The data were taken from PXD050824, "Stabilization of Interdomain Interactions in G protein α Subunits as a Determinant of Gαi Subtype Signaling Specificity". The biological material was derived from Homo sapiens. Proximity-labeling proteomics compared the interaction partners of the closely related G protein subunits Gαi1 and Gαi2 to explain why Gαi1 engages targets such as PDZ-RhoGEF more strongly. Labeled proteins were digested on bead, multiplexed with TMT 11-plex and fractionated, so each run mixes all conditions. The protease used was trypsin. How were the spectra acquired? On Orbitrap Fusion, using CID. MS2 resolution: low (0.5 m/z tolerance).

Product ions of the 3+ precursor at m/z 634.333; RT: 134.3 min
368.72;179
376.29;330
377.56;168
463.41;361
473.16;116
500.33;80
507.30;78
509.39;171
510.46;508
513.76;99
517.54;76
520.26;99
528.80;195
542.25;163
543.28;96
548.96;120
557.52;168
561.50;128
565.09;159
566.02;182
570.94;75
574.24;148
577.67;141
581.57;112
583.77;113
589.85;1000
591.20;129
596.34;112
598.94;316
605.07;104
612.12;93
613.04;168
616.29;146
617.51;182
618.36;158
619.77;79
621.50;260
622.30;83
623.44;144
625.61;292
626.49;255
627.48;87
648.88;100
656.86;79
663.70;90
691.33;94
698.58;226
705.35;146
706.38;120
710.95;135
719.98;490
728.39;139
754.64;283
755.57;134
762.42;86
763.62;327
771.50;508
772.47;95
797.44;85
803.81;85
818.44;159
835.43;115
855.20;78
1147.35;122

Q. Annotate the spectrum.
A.
y1	376.29
y2	463.41
y8^2+	598.94
y3	626.49
y3 M+1	627.48
y11^2+	698.58
b7	705.35
b13-H2O^2+	710.95
b13^2+	719.98
y4 or b14-H2O^2+	754.64
b14^2+	763.62
b8	818.44

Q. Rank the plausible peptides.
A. NYDIGAALDTIQYSK[+229.1629]
How sure: 99%
Close rivals: none close

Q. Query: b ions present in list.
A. b7, b8, b13 and b14.

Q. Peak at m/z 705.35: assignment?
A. Peak at m/z 705.35, assigned b7: the first 7 residues (NYDIGAA), charge 1+.

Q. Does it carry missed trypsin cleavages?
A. The peptide contains none.

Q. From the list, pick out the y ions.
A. y1, y2, y3, y8 and y11.